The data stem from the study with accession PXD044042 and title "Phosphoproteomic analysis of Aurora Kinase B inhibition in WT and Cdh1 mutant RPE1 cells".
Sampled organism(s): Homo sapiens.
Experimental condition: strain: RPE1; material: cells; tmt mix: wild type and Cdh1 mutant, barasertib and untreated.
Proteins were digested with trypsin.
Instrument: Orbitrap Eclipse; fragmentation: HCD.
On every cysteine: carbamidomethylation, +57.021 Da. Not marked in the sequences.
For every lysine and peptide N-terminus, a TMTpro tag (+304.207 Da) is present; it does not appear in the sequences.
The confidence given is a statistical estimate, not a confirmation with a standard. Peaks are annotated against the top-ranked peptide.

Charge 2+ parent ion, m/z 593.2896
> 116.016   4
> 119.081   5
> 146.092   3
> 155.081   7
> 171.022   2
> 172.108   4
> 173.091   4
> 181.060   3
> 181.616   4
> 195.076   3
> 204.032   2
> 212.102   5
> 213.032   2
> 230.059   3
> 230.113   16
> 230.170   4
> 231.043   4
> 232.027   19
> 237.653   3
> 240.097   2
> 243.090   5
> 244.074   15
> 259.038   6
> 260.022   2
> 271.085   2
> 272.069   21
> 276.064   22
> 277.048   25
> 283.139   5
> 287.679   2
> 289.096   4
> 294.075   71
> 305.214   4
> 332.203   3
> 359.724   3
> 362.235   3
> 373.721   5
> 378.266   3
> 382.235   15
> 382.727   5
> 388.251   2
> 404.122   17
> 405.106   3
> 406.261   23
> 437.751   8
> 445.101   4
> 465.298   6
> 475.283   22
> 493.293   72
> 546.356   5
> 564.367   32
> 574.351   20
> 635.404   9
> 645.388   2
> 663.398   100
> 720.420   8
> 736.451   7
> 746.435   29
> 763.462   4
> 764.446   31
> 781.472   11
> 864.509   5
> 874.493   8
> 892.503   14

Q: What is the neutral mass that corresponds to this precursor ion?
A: 1184.565 Da, calculated as (m/z − 1.00728) × 2.

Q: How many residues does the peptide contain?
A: The peptide has 8 residues.

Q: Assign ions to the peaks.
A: 294.075 [y2 +CD], 406.261 [b1 +T], 493.293 [b2 +S], 663.398 [b4 +VA], 764.446 [b5 +T], 892.503 [b6 +Q], 276.064 [y2-18], 404.122 [y3-18], 405.106 [y3-17], 475.283 [b2-18], 574.351 [b3-18], 645.388 [b4-18], 746.435 [b5-18], 874.493 [b6-18], 378.266 [a1], 465.298 [a2], 564.367 [a3], 635.404 [a4], 736.451 [a5], 864.509 [a6], 155.081 [internal AT-18], 173.091 [internal AT], 212.102 [internal TQ-18], 230.113 [internal TQ], 289.096 [internal QC], 305.214 [tag ion]

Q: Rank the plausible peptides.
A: TSVATQCD
Estimated probability: 99%
Alternatives: none close

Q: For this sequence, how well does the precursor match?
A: The error is -1.8 ppm, given a calculated m/z of 593.2907.

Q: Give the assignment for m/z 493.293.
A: The ion b2 accounts for m/z 493.293: the first 2 residues (TS), charge 1+.

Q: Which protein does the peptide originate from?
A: Death domain-associated protein 6 (DAXX, Q9UER7), residues 722 to 729.